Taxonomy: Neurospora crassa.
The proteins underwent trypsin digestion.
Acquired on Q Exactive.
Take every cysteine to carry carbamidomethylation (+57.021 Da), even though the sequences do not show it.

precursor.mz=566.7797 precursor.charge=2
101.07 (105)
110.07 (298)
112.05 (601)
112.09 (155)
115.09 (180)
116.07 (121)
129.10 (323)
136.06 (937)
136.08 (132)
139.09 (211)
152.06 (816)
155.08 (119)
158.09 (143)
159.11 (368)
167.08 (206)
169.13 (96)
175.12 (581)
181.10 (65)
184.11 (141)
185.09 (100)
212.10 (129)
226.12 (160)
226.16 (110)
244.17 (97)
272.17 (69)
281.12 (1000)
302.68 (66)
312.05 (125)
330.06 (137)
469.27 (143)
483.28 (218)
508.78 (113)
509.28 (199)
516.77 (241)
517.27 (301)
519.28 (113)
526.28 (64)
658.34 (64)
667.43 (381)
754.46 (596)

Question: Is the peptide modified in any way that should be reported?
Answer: Yes. Present: phosphorylation on S1.

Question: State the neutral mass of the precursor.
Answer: From (m/z − 1.00728) × 2 we get 1131.545 Da.

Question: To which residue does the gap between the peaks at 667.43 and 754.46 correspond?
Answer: That is a gap of 87.03, so it matches serine (S) (residue mass 87.03).

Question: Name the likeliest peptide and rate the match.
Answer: S[Phospho]PNSPLRGPK (0.99)

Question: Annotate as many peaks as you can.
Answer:
- Imm-R-NH3, 112.09
- y_1-H2O, 129.10
- b_2-H3PO4, 167.08
- y_2-H2O, 226.16
- y_2, 244.17
- b_3-H3PO4, 281.12
- y_9^2, 483.28
- y_6, 667.43
- y_7, 754.46

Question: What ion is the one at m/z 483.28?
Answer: The ion y_9^2 gives the peak at m/z 483.28; it corresponds to the last 9 residues (PNSPLRGPK), charge 2+.

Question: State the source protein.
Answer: Uncharacterized protein (NCU07192, Q1K5V2), residues 37 to 46.

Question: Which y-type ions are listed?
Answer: y2, y6, y7 and y9.

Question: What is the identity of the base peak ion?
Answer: m/z 281.12 = b_3-H3PO4; the first 3 residues (SPN), charge 1+ after loss of phosphoric acid.